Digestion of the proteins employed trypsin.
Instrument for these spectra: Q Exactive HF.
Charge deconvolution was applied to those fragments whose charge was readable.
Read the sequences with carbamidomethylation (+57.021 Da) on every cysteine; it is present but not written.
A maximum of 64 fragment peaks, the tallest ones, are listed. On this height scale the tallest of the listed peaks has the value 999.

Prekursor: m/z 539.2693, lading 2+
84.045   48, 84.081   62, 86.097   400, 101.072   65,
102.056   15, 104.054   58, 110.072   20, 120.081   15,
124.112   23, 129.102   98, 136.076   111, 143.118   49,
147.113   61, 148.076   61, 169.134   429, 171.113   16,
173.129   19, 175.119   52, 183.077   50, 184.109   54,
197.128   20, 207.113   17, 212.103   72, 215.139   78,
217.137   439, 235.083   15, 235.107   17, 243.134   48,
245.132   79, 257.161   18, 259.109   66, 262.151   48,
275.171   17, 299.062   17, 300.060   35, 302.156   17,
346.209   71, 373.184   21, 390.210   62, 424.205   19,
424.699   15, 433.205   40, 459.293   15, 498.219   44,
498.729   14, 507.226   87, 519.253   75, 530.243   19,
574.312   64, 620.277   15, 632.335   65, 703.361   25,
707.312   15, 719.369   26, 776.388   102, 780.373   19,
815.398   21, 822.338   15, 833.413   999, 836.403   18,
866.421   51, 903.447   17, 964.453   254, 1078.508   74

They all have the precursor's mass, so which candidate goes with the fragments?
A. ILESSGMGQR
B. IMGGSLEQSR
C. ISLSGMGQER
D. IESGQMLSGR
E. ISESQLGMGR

The answer is IMGGSLEQSR, option B. Matching b and y ions: 2 for A, 11 for B, 3 for C, 3 for D and 2 for E.

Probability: 99%
Labelled peaks: y8 833.413 | a2 217.137 | immonium L/I 86.097 | y9 964.453 | y7 776.388 | b2 245.132 | LE-CO internal 215.139 | y4 519.253 | immonium Q 101.072 | y5 632.335 | y3 390.210 | immonium M 104.054 | y1 175.119 | LE internal 243.134 | y2 262.151 | immonium E-H2O 84.045 | y6 719.369 | y3-NH3 373.184 | y8-H2O 815.398 | b3 302.156 | immonium E 102.056